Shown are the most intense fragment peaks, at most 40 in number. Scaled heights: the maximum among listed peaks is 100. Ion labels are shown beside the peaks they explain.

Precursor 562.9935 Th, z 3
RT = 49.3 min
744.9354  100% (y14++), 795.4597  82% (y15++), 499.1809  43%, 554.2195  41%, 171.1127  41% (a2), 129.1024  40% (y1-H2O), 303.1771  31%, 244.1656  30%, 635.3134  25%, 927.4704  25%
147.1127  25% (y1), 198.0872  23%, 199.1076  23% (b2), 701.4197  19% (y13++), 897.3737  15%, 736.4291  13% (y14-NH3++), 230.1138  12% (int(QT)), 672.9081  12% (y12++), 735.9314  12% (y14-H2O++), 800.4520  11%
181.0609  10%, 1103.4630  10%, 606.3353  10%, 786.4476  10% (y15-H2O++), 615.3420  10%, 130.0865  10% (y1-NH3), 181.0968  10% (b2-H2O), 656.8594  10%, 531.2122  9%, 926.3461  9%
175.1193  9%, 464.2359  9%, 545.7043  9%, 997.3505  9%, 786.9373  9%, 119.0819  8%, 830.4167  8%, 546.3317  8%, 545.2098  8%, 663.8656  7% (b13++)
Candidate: PTSGPLRPVVHGQTLK
P(correct): 90%
Other possibilities: none found
Theoretical neutral mass: 1685.9577 Da; Mass error: +0.6 ppm; Cleavages seen: 6 of 15; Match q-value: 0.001; Neutral mass: 1685.959 Da; Order not fixed by the main ion series: P5-Q13, T14-L15

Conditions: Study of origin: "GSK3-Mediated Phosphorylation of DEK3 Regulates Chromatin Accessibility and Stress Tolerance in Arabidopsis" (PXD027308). Species sampled: Arabidopsis thaliana. Recorded for this sample: material: seedling nuclei; time: 10 days old; genotype: DEK3 T313D-GFP (phospho-mimic); treatment: GFP immunoprecipitation; extract: anti-GFP pull-down of cross-linked nuclear extract. Enzyme used for proteolysis: trypsin. Note that the data were acquired on Q Exactive with HCD fragmentation.